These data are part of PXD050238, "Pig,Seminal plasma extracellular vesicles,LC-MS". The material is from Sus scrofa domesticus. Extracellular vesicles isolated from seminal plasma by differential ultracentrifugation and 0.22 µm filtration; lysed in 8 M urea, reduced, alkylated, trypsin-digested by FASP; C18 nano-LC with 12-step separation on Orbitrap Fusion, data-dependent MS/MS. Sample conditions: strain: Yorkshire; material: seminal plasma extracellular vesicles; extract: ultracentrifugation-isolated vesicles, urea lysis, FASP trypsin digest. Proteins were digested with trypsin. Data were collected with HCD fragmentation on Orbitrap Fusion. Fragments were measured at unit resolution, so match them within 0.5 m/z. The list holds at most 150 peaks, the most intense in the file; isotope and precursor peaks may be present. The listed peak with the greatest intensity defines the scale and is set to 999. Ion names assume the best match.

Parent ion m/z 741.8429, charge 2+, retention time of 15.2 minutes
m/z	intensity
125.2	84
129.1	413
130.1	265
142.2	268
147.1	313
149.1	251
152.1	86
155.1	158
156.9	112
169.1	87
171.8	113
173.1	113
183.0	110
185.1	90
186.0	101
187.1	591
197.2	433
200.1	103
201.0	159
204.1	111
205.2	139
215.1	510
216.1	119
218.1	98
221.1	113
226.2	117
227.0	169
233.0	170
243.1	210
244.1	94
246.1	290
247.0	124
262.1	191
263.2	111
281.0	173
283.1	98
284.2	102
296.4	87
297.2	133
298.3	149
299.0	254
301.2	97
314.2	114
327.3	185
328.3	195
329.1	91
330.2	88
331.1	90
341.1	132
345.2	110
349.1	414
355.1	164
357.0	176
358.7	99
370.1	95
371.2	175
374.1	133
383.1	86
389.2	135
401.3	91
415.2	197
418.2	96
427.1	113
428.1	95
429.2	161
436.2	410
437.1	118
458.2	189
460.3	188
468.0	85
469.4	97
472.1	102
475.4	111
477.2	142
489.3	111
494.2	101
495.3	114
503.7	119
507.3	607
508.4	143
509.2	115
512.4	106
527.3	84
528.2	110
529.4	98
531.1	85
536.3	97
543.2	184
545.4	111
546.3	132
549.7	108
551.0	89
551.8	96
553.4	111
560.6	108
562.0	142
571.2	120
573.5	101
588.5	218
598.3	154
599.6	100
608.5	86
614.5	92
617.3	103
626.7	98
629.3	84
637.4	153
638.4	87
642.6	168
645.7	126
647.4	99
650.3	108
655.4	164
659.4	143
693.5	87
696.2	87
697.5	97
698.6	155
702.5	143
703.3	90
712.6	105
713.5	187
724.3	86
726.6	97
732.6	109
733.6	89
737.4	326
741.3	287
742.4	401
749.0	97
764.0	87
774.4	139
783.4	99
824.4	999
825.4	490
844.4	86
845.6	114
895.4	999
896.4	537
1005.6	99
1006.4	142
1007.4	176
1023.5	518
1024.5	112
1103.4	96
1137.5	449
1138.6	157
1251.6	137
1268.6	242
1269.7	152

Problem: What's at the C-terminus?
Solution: Lysine (K)

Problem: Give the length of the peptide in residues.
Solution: Number of residues: 14.

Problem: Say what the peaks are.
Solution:
mz,ion
129.1,y1-18
147.1,y1
187.1,a2
197.2,b2-18
215.1,b2
262.1,y2
349.1,y3
436.2,y4
437.1,y4 iso1
460.3,b4
507.3,y5
508.4,y5 iso1
571.2,b5-17
659.4,b6
737.4,y7
824.4,y8
825.4,y8 iso1
895.4,y9
896.4,y9 iso1
1023.5,y10
1024.5,y10 iso1
1137.5,y11
1138.6,y11 iso1
1268.6,y12
1269.7,y12 iso1

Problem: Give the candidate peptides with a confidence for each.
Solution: LTMNQASTEASSDK (secure, 99%)